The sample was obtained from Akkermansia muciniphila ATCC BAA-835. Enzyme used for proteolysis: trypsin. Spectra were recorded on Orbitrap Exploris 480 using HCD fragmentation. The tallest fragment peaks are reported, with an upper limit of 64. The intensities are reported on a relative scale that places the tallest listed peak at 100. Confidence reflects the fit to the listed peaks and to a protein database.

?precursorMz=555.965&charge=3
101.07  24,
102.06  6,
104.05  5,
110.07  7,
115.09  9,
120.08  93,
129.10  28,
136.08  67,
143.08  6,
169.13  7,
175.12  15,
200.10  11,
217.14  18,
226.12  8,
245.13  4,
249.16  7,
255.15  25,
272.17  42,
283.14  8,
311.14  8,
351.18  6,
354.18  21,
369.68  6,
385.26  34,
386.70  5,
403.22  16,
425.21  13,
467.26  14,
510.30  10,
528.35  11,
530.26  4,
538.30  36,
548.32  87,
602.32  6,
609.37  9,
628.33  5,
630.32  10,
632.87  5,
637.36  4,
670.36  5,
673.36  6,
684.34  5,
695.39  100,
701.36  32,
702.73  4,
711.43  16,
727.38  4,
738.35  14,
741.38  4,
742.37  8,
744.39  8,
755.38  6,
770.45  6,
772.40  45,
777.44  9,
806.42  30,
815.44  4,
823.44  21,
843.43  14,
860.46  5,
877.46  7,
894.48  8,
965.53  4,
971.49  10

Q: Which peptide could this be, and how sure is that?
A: APQQLYAAQFYIPR
Conf.: 0.98
Other possibilities: none found

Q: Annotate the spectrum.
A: y1 (175.12); y2 (272.17); y3 (385.26); y4 (548.32); y5 (695.39); y6 (823.44); y7 (894.48); y8 (965.53); b4 (425.21); b5 (538.30); b6 (701.36); b7 (772.40); b8 (843.43); b9 (971.49); y2-17 (255.15); y6-17 (806.42); y7-17 (877.46); b6-17 (684.34); a5 (510.30); a8 (815.44); int(AA-28) (115.09); int(AA) (143.08); int(AQ) (200.10); int(PQ) (226.12); int(FY-28) (283.14); int(FY) (311.14); int(PQQ) (354.18); int(PQQL) (467.26); int(PQQLY) (630.32); imm Q (101.07); imm F (120.08); imm Y (136.08)

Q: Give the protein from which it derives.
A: PA14 domain-containing protein (Amuc_1246, B2URI6), residues 196 to 209.

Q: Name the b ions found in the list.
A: b4, b5, b6, b7, b8 and b9.

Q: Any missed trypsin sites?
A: No site was missed.

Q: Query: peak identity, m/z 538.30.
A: That's b5 at m/z 538.30, in other words the first 5 residues (APQQL), charge 1+.